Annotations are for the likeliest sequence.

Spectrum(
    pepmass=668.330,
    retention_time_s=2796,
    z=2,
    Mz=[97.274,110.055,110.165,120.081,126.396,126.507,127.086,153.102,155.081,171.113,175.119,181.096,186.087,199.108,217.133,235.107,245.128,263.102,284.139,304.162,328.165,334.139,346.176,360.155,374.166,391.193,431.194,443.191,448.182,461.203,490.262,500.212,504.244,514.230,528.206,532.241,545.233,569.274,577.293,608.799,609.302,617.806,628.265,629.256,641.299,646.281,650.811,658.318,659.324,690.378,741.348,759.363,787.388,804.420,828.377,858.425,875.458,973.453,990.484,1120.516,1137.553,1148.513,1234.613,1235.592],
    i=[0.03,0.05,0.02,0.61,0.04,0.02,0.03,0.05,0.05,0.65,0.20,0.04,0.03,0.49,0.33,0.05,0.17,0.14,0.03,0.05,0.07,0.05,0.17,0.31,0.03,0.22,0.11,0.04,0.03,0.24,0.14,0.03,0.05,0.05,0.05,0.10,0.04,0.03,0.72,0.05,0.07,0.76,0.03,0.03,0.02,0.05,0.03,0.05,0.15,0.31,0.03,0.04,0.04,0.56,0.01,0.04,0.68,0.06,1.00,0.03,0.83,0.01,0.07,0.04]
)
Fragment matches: y9 = 990.48 | y10 = 1137.55 | y11++ = 617.81 | y5 = 577.29 | y8 = 875.46 | a2 = 171.11 | Imm-F = 120.08 | y7 = 804.42 | b2 = 199.11 | internal PF-CO = 217.13 | y6 = 690.38 | internal PFD = 360.16 | b4 = 461.20 | y3 = 391.19 | y1 = 175.12 | internal PF = 245.13 | b3 = 346.18 | prec-H2O++ = 659.32 | y4 = 490.26 | internal FD = 263.10 | internal PFDA = 431.19 | b5 = 532.24 | y11 = 1234.61 | b3-H2O = 328.17 | y11-H2O++ 13C = 609.30 | y9-NH3 = 973.45 | b5-H2O = 514.23 | internal FD-CO = 235.11 | y11-H2O++ = 608.80 | internal FDA = 334.14 | b6 = 646.28 | y2 = 304.16 | a5 = 504.24 | internal PFDANL = 658.32 | y8-NH3 = 858.43 | b7 = 759.36 | internal PFDAN = 545.23 | y7-NH3 = 787.39 | b4-H2O = 443.19 | b2-H2O = 181.10 | y3-NH3 = 374.17 | b6-NH3 = 629.26 | y10-NH3 = 1120.52 | internal FDAN = 448.18 | y10++ = 569.27 | internal AN = 186.09
Candidate sequences:
#1 TPFDANLSVSER: high
Calculated monoisotopic mass: 1334.6466 Da; Matched intensity: 95%; Cleavages seen: 11 of 11; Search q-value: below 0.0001; Observed mass: 1334.645 Da; Stretches of unproven order: none

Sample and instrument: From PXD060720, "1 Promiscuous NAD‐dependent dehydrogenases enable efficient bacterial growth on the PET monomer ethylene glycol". The biological source of the sample is Paracoccus denitrificans SD1. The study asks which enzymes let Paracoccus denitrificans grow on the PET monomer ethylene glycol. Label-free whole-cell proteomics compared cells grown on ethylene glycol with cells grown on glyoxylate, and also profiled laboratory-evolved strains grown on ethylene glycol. Recorded for this sample: material: cells. The protein sample was treated with trypsin for digestion. The fragmentation method was HCD, and the measurements were made on Orbitrap Exploris 480.